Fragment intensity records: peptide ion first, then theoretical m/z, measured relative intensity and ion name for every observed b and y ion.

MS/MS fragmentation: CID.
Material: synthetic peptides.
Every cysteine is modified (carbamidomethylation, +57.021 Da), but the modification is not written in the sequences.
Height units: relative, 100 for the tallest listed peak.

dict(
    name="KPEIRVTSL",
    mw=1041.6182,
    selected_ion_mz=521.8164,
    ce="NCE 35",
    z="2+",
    ms2={
    219.13: (4.6, "y2"),
    226.15: (12.3, "b2"),
    234.64: (0.1, "b4(2+)"),
    288.18: (1.1, "y5(2+)"),
    312.70: (0.5, "b5(2+)"),
    320.18: (2.6, "y3"),
    355.20: (3.1, "b3"),
    362.23: (0.6, "b6(2+)"),
    409.24: (1.0, "y7(2+)"),
    412.75: (8.1, "b7(2+)"),
    419.25: (1.2, "y4"),
    456.27: (8.3, "b8(2+)"),
    457.77: (53.4, "y8(2+)"),
    468.28: (2.0, "b4"),
    575.35: (6.6, "y5"),
    624.38: (1.7, "b5"),
    688.44: (26.0, "y6"),
    723.45: (1.6, "b6"),
    817.48: (33.3, "y7"),
    824.50: (2.4, "b7"),
    911.53: (0.7, "b8"),
    914.53: (100.0, "y8")
}
)

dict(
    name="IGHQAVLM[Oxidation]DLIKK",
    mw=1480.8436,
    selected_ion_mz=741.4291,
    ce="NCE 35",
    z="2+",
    ms2={
    275.21: (7.5, "y2"),
    308.17: (8.7, "b3"),
    360.21: (6.5, "b7(2+)"),
    382.22: (3.6, "y6(2+)"),
    388.29: (5.7, "y3"),
    436.23: (11.5, "b4"),
    488.30: (1.9, "y8(2+)"),
    491.24: (3.4, "b9(2+)"),
    501.38: (14.1, "y4"),
    507.27: (17.2, "b5"),
    547.79: (12.5, "b10(2+)"),
    587.85: (6.8, "y10(2+)"),
    604.33: (1.9, "b11(2+)"),
    606.34: (31.6, "b6"),
    616.40: (13.5, "y5"),
    656.38: (100.0, "y11(2+)"),
    668.38: (19.9, "b12(2+)"),
    684.89: (27.1, "y12(2+)"),
    719.42: (85.4, "b7"),
    763.44: (15.6, "y6"),
    866.46: (10.6, "b8"),
    876.52: (37.1, "y7"),
    975.59: (20.5, "y8"),
    981.48: (17.7, "b9"),
    1046.63: (39.1, "y9"),
    1094.57: (18.3, "b10"),
    1174.69: (16.2, "y10"),
    1207.65: (31.7, "b11"),
    1311.75: (0.2, "y11"),
    1335.75: (8.6, "b12")
}
)

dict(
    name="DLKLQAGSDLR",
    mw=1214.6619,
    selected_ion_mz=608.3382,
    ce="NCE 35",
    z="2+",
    ms2={
    175.12: (1.9, "y1"),
    229.12: (1.8, "b2"),
    274.15: (0.1, "y5(2+)"),
    288.20: (90.2, "y2"),
    299.68: (0.1, "b5(2+)"),
    309.66: (0.1, "y6(2+)"),
    357.21: (6.2, "b3"),
    373.69: (0.2, "y7(2+)"),
    403.23: (2.1, "y3"),
    407.23: (0.1, "b8(2+)"),
    430.24: (0.2, "y8(2+)"),
    464.74: (0.2, "b9(2+)"),
    470.30: (29.8, "b4"),
    490.26: (3.4, "y4"),
    494.28: (53.3, "y9(2+)"),
    521.28: (0.5, "b10(2+)"),
    547.28: (26.8, "y5"),
    550.82: (100.0, "y10(2+)"),
    598.36: (12.3, "b5"),
    618.32: (32.3, "y6"),
    669.39: (11.9, "b6"),
    726.41: (2.3, "b7"),
    746.38: (57.4, "y7"),
    813.45: (13.6, "b8"),
    859.46: (77.2, "y8"),
    928.47: (91.4, "b9"),
    987.56: (5.3, "y9"),
    1041.56: (2.8, "b10"),
    1100.64: (0.1, "y10")
}
)